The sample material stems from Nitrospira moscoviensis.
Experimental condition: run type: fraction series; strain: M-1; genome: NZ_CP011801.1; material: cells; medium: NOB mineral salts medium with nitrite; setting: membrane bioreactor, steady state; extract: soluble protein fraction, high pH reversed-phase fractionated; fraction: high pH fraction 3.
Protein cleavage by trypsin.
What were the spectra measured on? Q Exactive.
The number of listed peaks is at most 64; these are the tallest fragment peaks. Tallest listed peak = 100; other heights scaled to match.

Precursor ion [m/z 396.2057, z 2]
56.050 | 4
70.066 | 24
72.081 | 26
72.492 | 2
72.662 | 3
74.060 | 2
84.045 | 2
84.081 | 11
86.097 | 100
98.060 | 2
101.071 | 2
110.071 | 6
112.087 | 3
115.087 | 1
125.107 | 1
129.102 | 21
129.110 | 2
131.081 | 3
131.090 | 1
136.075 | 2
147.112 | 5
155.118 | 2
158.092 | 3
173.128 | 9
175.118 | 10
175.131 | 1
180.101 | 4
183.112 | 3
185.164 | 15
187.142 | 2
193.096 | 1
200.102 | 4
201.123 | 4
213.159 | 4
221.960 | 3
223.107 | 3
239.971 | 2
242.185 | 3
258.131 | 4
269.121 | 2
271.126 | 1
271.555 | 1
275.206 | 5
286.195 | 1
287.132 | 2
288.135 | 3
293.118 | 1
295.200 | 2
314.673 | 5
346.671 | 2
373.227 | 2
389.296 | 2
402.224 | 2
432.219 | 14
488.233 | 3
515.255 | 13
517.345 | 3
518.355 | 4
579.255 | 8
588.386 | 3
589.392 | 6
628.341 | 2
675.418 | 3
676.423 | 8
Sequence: VLM(ox)GAER
Assignment confidence: strong, 95%
Chemical formula: C32H58N10O11S
Theoretical neutral mass: 790.4007 Da
Bond coverage: 4 of 6
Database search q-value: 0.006
Source protein: ATP-dependent zinc metalloprotease FtsH (ftsH, A0A0K2GB75)
Protein positions: 394-400
Taxon: Nitrospira moscoviensis
Stretches of unproven order: G4-E6
Fragment matches:
| m/z | ion |
|---|---|
| 175.118 | y1+ |
| 432.219 | y4+ |
| 579.255 | y5+ |
| 346.671 | y6++ |
| 213.159 | b2+ |
| 158.092 | y1-NH3+ |
| 287.132 | y2-NH3+ |
| 515.255 | y5-CH4SO+ |
| 628.341 | y6-CH4SO+ |
| 314.673 | y6-CH4SO++ |
| 185.164 | a2+ |
| 72.081 | immonium V |
| 84.045 | immonium E-H2O |
| 86.097 | immonium L/I |
| 112.087 | immonium R-NH3 |